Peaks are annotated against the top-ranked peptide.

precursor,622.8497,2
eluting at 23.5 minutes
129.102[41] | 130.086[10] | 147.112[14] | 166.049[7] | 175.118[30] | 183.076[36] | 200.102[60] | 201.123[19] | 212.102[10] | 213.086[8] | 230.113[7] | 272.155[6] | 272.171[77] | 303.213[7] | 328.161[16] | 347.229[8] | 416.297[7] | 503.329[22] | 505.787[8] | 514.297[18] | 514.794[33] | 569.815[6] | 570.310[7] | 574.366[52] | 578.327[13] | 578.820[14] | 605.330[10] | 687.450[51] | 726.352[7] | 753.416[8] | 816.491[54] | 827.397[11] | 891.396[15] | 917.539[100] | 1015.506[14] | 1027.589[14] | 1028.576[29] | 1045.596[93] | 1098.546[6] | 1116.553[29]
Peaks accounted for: 175.118 (y1 +R) | 303.213 (y2 +K) | 416.297 (y3 +L) | 503.329 (y4 +S) | 574.366 (y5 +A) | 687.450 (y6 +I) | 816.491 (y7 +E) | 917.539 (y8 +T) | 1045.596 (y9 +Q) | 200.102 (b2 +AQ) | 328.161 (b3 +Q) | 1027.589 (y9-H2O) | 1028.576 (y9-NH3) | 514.297 (y9-H2O++) | 514.794 (y9-NH3++) | 578.327 (y10-H2O++) | 578.820 (y10-NH3++) | 183.076 (b2-NH3) | 201.123 (internal SL) | 212.102 (internal QT-H2O) | 230.113 (internal QT)
Rank 1: AQQTEIASLKR (almost certain)
PTMs: none | Elemental formula: C52H93N17O18 | Share of listed intensity explained: 70% | Bonds covered: 9 of 10 | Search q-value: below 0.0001 | Neutral mass: 1243.685 Da | Stretches of unproven order: A1-Q2

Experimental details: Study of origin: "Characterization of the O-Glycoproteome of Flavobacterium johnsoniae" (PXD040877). Organism(s): Flavobacterium johnsoniae UW101. Conditions of this sample: strain: UW101; extract: SDS-PAGE gel bands, trypsin digest. Protease: trypsin. The instrument used was Orbitrap Fusion Lumos.